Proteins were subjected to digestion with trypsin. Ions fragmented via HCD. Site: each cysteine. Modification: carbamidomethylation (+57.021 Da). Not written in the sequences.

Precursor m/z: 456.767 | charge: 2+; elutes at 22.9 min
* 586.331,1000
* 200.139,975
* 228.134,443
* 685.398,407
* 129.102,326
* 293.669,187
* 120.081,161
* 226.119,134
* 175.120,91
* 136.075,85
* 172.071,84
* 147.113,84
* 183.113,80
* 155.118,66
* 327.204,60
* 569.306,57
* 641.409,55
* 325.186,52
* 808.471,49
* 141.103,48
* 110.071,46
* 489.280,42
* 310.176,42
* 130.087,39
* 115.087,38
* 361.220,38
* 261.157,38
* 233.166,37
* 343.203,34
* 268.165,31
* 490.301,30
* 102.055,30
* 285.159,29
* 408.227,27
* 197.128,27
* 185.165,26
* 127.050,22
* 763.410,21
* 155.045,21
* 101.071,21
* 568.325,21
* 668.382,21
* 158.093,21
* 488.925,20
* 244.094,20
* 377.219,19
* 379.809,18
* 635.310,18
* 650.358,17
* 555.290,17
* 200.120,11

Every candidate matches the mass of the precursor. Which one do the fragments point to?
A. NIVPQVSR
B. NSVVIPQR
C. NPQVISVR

A: NIVPQVSR. Matching the b and y ions to the spectrum gives 9 for A, 1 for B and 2 for C.

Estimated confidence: 99%
Matched peaks: [(586.331, "y5"), (200.139, "a2"), (228.134, "b2"), (685.398, "y6"), (293.669, "y5^2"), (226.119, "internal PQ"), (175.120, "y1"), (327.204, "b3"), (569.306, "y5-NH3"), (325.186, "internal VPQ"), (489.280, "y4"), (310.176, "b3-NH3"), (361.220, "y3"), (343.203, "y6^2"), (285.159, "y5-NH3^2"), (197.128, "internal VP"), (101.071, "immonium Q"), (568.325, "y5-H2O"), (158.093, "y1-NH3")]